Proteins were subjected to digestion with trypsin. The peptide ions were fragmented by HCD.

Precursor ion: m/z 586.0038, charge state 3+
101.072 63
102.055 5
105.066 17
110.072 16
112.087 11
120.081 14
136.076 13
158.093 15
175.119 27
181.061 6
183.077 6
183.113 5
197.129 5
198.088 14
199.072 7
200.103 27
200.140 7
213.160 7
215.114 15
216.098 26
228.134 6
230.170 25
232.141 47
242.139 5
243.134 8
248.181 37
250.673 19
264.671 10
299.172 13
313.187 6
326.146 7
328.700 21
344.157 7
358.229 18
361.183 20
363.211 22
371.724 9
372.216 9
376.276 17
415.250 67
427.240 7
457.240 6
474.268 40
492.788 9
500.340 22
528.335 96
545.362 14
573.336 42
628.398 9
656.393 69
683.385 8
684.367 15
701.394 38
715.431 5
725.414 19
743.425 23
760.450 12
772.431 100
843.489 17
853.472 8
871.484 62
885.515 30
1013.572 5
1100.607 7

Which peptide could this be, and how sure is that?
[TMT6plex]-QGLQSQIAQVLEGR
P(correct): 99%

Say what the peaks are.
175.119	y1
232.141	y2
361.183	y3
474.268	y4
573.336	y5
701.394	y6
772.431	y7
885.515	y8
1013.572	y9
1100.607	y10
358.229	b1
415.250	b2
528.335	b3
656.393	b4
743.425	b5
871.484	b6
158.093	y1-NH3
215.114	y2-NH3
344.157	y3-NH3
457.240	y4-NH3
683.385	y6-H2O
684.367	y6-NH3
725.414	b5-H2O
853.472	b6-H2O
500.340	a3
628.398	a4
715.431	a5
843.489	a6
198.088	int(QS-H2O)
200.103	int(AQ)
200.140	int(QV-CO)
213.160	int(VL)
216.098	int(QS)
228.134	int(QV)
243.134	int(LE)
299.172	int(GLQ)
313.187	int(QIA)
101.072	imm Q
102.055	imm E
112.087	imm R-NH3
230.170	intact tag